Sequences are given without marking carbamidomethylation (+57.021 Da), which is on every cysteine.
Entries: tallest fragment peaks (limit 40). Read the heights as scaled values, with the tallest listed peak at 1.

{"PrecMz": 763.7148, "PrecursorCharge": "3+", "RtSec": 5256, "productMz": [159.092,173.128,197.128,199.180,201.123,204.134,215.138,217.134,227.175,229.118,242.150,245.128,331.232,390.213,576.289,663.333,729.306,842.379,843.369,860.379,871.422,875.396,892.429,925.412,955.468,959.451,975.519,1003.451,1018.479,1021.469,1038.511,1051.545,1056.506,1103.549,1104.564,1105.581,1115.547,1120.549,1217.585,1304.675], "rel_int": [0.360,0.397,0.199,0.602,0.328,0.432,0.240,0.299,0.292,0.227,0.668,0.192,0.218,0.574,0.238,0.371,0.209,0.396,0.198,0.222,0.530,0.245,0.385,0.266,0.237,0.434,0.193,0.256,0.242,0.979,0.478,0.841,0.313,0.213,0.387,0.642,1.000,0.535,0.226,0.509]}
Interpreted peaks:
204.13 → y2
390.21 → y3
576.29 → y4
663.33 → y5
892.43 → y7
1021.47 → y8
1120.55 → y9
227.18 → b2
842.38 → b8
955.47 → b9
1056.51 → b10
875.40 → y7-NH3
1003.45 → y8-H2O
1038.51 → b10-H2O
199.18 → a2
197.13 → int(TL-H2O)
201.12 → int(VE-CO)
215.14 → int(TL)
229.12 → int(VE)
159.09 → imm(W)
Candidate: LIND[Dehydrated]TSDTLTLVEQTSWWGK, very low; or LINDTSD[Dehydrated]TLTLVEQTSWWGK, very low; or LINDTSDTLT[Dehydrated]LVEQTSWWGK, very low; or LINDTS[Dehydrated]DTLTLVEQTSWWGK, very low
Positional isomers that this scan does not fully resolve.

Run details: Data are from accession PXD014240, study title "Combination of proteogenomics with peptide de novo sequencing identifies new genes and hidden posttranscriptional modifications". The origin of the sample is Sordaria macrospora. The sample: strain: R19027 (wild type); genotype: wild type; genome: PRJNA391581; material: mycelium; time: 7 days; medium: BMM liquid medium; method: trypsin digestion, pH 8. The proteins had been digested by trypsin.